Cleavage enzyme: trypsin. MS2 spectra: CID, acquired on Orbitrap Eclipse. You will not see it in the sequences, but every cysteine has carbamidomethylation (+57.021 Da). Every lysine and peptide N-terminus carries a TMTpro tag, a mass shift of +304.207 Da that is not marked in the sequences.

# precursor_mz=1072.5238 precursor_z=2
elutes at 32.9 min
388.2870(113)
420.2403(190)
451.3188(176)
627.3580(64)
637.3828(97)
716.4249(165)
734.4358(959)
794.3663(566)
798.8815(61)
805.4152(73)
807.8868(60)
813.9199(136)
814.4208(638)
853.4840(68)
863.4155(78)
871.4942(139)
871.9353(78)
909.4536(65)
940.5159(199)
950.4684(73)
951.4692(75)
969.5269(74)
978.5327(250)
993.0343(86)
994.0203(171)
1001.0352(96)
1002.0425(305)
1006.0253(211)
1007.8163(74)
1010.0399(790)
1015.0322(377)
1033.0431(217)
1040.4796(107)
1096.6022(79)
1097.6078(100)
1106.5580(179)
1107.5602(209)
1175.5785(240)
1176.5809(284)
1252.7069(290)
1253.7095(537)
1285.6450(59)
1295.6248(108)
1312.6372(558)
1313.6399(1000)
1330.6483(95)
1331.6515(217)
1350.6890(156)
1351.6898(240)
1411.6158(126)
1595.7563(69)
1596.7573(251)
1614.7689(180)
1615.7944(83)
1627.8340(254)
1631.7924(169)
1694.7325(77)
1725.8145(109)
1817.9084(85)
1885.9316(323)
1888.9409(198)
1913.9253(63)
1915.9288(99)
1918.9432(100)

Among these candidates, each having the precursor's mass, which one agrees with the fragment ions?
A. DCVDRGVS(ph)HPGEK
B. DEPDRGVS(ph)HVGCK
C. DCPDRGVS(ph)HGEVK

A.

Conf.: secure
Peaks accounted for:
- 734.4358: y4
- 794.3663: b4
- 1312.6372: b9-H3PO4
- 1252.7069: y9-H3PO4
- 1176.5809: y8-H2O
- 1175.5785: b8-H3PO4
- 1351.6898: y9 iso1
- 1107.5602: b7 iso1
- 940.5159: y6-H3PO4
- 420.2403: b1
- 1106.5580: b7
- 451.3188: y1
- 716.4249: y4-H2O
- 1350.6890: y9
- 871.4942: y5
- 813.9199: y12-H3PO4^2
- 1097.6078: y8-H3PO4 iso1
- 637.3828: y3
- 1096.6022: y8-H3PO4
- 951.4692: b5 iso1
- 950.4684: b5
- 1595.7563: b12-H3PO4
- 853.4840: y5-H2O